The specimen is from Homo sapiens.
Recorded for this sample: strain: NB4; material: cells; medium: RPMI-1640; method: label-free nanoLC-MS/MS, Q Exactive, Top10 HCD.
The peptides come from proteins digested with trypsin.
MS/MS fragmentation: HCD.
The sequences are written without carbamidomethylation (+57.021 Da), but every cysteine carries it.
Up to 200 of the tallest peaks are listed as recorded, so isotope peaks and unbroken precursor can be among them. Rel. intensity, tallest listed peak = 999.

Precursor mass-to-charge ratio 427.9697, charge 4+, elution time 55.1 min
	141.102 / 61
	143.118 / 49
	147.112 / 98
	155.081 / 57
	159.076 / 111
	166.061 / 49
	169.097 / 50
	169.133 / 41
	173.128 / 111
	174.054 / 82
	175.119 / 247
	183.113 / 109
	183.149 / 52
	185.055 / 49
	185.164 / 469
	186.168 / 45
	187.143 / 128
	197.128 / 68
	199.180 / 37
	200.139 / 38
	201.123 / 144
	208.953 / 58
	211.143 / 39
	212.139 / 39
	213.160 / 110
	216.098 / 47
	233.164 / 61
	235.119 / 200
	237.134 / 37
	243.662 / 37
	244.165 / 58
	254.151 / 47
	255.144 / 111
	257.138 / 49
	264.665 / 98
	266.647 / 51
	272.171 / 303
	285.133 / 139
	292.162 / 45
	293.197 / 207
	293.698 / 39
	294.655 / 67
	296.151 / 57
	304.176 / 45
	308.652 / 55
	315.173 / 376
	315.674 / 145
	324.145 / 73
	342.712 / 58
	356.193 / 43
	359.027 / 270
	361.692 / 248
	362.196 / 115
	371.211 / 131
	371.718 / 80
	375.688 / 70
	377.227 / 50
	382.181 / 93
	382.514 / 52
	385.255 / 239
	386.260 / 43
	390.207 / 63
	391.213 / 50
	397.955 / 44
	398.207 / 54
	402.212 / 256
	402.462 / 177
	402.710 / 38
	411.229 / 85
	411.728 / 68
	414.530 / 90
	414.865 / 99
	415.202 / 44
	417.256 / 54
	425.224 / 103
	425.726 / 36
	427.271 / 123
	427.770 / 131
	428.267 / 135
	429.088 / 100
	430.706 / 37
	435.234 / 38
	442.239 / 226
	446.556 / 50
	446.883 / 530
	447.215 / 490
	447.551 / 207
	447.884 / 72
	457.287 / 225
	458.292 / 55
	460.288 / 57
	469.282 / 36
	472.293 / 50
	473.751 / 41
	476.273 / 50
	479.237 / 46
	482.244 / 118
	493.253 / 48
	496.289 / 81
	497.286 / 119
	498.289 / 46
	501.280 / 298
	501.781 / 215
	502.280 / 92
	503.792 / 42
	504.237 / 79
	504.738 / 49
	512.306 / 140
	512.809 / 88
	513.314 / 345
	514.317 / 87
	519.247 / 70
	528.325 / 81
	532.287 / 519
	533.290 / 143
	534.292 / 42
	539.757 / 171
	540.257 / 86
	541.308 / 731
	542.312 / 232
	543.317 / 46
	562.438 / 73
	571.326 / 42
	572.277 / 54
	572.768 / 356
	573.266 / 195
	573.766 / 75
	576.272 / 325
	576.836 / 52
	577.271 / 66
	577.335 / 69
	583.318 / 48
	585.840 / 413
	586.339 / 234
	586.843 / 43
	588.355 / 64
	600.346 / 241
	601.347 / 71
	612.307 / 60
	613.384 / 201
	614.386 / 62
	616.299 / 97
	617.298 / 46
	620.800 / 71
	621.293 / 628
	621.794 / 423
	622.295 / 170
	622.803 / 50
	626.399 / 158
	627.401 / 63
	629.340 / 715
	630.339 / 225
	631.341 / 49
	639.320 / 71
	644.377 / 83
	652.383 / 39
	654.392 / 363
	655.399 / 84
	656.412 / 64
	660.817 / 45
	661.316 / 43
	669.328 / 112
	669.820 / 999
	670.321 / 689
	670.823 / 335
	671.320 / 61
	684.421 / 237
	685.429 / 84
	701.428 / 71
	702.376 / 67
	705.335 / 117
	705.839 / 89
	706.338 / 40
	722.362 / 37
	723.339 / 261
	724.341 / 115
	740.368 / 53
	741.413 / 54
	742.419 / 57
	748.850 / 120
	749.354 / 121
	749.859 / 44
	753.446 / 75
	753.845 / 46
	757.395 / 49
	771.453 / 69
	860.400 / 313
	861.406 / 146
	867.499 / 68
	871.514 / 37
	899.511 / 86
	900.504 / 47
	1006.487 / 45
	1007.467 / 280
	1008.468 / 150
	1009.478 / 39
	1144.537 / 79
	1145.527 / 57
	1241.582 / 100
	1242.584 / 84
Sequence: VLSAPPHFHFGQ[Deamidated]TNR
Assignment confidence: 0.80
Competing matches: VLSAPPHFHFGQTN[Deamidated]R, 0.15
These differ only in where the modification sits.
From protein: Elongation factor 1-gamma (EEF1G, P26641); Protein's organism: Homo sapiens; Measured neutral mass: 1707.850 Da
Peak assignments, assuming the first: 175.119 -> y_1, 185.164 -> a_2, 186.168 -> a_2 isotope, 213.160 -> b_2, 382.181 -> y_9³⁺, 382.514 -> y_9³⁺ isotope, 390.207 -> y_3, 414.530 -> y_10³⁺, 414.865 -> y_10³⁺ isotope, 415.202 -> y_10³⁺ 2nd isotope, 430.706 -> y_7²⁺, 446.883 -> y_11³⁺, 447.215 -> y_11³⁺ isotope, 447.551 -> y_11³⁺ 2nd isotope, 447.884 -> y_11³⁺ 3rd isotope, 479.237 -> internal PPHF, 504.237 -> y_8²⁺, 504.738 -> y_8²⁺ isotope, 519.247 -> y_4, 572.768 -> y_9²⁺, 573.266 -> y_9²⁺ isotope, 573.766 -> y_9²⁺ 2nd isotope, 576.272 -> y_5, 577.271 -> y_5 isotope, 616.299 -> internal PPHFH, 617.298 -> internal PPHFH isotope, 621.293 -> y_10²⁺, 621.794 -> y_10²⁺ isotope, 622.295 -> y_10²⁺ 2nd isotope, 660.817 -> y_11-H2O²⁺, 661.316 -> y_11-H2O²⁺ isotope, 669.820 -> y_11²⁺, 670.321 -> y_11²⁺ isotope, 670.823 -> y_11²⁺ 2nd isotope, 671.320 -> y_11²⁺ 3rd isotope, 705.335 -> y_12²⁺, 705.839 -> y_12²⁺ isotope, 706.338 -> y_12²⁺ 2nd isotope, 723.339 -> y_6, 724.341 -> y_6 isotope, 748.850 -> y_13²⁺, 749.354 -> y_13²⁺ isotope, 749.859 -> y_13²⁺ 2nd isotope, 860.400 -> y_7, 861.406 -> y_7 isotope, 1007.467 -> y_8, 1008.468 -> y_8 isotope, 1009.478 -> y_8 2nd isotope, 1144.537 -> y_9, 1241.582 -> y_10, 1242.584 -> y_10 isotope